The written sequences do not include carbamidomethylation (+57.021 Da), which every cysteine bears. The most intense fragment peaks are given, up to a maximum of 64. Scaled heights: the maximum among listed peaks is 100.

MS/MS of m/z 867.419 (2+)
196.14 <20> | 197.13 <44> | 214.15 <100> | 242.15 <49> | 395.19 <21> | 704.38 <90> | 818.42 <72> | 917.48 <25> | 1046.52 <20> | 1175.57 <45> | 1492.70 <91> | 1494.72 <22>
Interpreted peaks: y6+ 704.38, y7+ +N 818.42, y8+ +V 917.48, y9+ +E 1046.52, y10+ +E 1175.57, y13+ +STE 1492.70, b2+ +QI 242.15, a2+ 214.15
Match: QISTEEEVNPM[Oxidation]TLAR (90%)
Mods: oxidation on M11; Molecular formula: C71H120N20O28S; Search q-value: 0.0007

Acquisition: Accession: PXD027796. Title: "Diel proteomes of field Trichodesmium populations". Conditions of this sample: organism: Trichodesmium; material: colonies of mixed morphology; setting: open ocean surface, subtropical Atlantic; extract: SDS protein extract, tryptic digest. For digestion, trypsin was used. Instrument: Q Exactive HF.